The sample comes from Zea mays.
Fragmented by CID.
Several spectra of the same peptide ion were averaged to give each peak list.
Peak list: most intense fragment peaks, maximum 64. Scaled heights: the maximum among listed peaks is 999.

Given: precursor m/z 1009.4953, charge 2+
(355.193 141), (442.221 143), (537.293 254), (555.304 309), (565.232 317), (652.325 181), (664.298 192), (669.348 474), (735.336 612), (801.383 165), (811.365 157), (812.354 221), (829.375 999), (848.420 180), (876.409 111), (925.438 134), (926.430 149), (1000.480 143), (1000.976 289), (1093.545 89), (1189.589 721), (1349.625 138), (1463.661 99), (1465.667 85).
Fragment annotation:
| m/z | ion |
|---|---|
| 355.19 | b4 |
| 442.22 | b5 |
| 537.29 | b6-H2O |
| 555.30 | b6 |
| 565.23 | y4 |
| 652.33 | b7-NH3 |
| 664.30 | y5 |
| 669.35 | b7 |
| 735.34 | y6 |
| 801.38 | a8 |
| 811.37 | b8-H2O |
| 812.35 | b8-NH3 |
| 829.38 | b8 |
| 848.42 | y7 |
| 925.44 | y16^2+ |
| 926.43 | b9 |
| 1000.48 | precursor-H2O^2+ |
| 1000.98 | precursor-NH3^2+ |
| 1189.59 | y10 |
| 1349.63 | y11 |
| 1463.66 | y12 |
Proposed peptides:
- PAVSSLNC(+57.02)PPFIAVETC(+57.02)R (high, 99%)
Modifications: carbamidomethylation on C8 and carbamidomethylation on C17; Formula: C87H140N24O27S2; Calculated monoisotopic mass: 2016.9761 Da; Bonds covered: 11 of 17